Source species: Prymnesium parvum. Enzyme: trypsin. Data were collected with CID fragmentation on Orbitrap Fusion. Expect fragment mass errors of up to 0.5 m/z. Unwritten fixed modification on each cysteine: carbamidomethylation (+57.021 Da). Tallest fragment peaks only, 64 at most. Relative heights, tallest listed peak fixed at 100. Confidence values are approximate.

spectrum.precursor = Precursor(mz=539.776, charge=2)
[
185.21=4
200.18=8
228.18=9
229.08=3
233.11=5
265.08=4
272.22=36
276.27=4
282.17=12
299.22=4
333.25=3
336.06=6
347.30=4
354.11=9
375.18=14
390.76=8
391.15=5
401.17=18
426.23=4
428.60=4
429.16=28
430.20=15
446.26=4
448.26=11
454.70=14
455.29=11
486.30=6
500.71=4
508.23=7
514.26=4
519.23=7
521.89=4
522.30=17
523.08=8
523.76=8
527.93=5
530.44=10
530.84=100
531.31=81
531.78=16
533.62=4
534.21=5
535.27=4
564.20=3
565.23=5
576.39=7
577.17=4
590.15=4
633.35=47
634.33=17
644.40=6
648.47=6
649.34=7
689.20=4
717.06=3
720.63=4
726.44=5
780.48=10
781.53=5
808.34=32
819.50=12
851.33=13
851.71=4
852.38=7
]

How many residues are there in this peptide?
11 residues in total.

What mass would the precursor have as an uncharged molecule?
1077.537 Da, the result of (m/z minus 1.00728) times 2.

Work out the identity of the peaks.
- 333.25: y3 +SVK
- 448.26: y4 +D
- 519.23: y5 +A
- 576.39: y6 +G
- 633.35: y7 +G
- 780.48: y8 +F
- 390.76: y8++
- 851.33: y9 +A
- 426.23: y9++
- 228.18: b2 +QV
- 299.22: b3 +A
- 446.26: b4 +F
- 282.17: b3-NH3
- 429.16: b4-NH3
- 486.30: b5-NH3
- 200.18: a2
- 530.84: parent-H2O++
- 634.33: y7 isotope
- 781.53: y8 isotope

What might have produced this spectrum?
QVAFGGADSVK
Confidence in the match: 99%

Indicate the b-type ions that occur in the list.
b2, b3 and b4.